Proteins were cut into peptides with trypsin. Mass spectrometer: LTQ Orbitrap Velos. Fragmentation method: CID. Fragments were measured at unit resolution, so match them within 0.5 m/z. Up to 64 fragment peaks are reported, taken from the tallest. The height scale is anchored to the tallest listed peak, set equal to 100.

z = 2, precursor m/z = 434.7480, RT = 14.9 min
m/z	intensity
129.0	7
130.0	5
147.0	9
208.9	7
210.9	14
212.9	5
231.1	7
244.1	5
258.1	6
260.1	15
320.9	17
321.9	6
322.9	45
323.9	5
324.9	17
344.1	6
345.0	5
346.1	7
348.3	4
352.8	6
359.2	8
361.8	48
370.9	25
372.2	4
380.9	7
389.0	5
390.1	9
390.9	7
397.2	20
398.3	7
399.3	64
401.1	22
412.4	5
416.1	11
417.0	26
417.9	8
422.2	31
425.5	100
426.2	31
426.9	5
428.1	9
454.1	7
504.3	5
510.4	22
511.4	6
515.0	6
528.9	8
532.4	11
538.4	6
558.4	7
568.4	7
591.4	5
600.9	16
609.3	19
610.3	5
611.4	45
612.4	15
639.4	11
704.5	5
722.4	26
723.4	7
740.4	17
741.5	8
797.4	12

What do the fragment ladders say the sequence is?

Precursor: m/z 434.7480; charge: 2+; neutral mass: 867.481 Da.

y series, reading in from the C-terminus, initial value water plus a proton (19.018):
y1 147.0: +128.0 = K/Q
y2 260.1: +113.1 = L/I
y3 397.2: +137.1 = H
y4 510.4: +113.2 = L/I
y5 611.4: +101.0 = T
y6 740.4: +129.0 = E
y7 797.4: +57.0 = G
Going from the last y ion to the whole peptide (MH+): 71.1 = A

b series, read from the N-terminus, beginning at a proton (1.007):
b? 129.0: +128.0 = maybe K/Q, or A + G; order not shown
b? 258.1: +129.1 = E
b? 359.2: +101.1 = T
b? 609.3: +250.1 = maybe H + L/I, or S + Y; order not shown
b? 722.4: +113.1 = L/I
MH+ - H2O - last b ion: 128.1 = K/Q

The matched sequence, AGETIHIK, has a theoretical mass of 867.481 Da. Caveat: nothing in these steps tells L from I or K from Q.

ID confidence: very strong, 99%
Ion assignments: 147.0 y1, 260.1 y2, 397.2 y3, 510.4 y4, 611.4 y5, 740.4 y6, 370.9 y6++, 797.4 y7, 399.3 y7++, 129.0 b2, 258.1 b3, 359.2 b4, 609.3 b6, 722.4 b7, 361.8 b7++ or y6-H2O++, 425.5 precursor-H2O++, 398.3 y3 13C, 511.4 y4 13C, 610.3 b6 13C, 612.4 y5 13C, 741.5 y6 13C